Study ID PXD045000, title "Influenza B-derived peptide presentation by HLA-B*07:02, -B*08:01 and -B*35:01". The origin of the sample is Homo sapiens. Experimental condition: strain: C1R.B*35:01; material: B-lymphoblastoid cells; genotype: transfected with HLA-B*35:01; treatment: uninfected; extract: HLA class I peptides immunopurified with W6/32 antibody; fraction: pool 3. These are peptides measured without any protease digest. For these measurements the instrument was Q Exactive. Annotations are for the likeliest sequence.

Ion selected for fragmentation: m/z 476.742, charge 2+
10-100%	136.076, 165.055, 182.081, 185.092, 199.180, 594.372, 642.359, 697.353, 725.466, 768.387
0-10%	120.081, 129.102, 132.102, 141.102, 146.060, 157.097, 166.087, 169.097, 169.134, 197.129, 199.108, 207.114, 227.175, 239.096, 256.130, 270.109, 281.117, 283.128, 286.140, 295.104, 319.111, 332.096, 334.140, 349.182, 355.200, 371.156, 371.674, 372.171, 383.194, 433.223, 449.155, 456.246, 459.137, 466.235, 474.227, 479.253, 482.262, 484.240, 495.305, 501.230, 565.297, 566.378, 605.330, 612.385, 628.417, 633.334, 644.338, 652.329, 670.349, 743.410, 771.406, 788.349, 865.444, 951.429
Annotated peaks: 182.081 y1 +Y; 283.128 y2 +T; 697.353 y6; 199.108 b2 +TP; 256.130 b3 +G; 371.156 b4 +D; 484.240 b5 +I; 670.349 b7 +VS; 466.235 b5-18; 565.297 b6-18; 652.329 b7-18; 456.246 a5; 270.109 int. PGD; 286.140 int. GDI; 383.194 int. PGDI; 482.262 int. PGDIV; 136.076 imm. Y
Interpretation: TPGDIVSTY
Assignment confidence: highly likely
Next best: none found
Chemical formula: C42H65N9O16 | Calculated monoisotopic mass: 951.4549 Da | Intensity explained: 29% | Cleavages seen: 6 of 8 | Organism: Homo sapiens | Precursor neutral mass: 951.469 Da | Order not shown by the fragments: T1-P2, V6-S7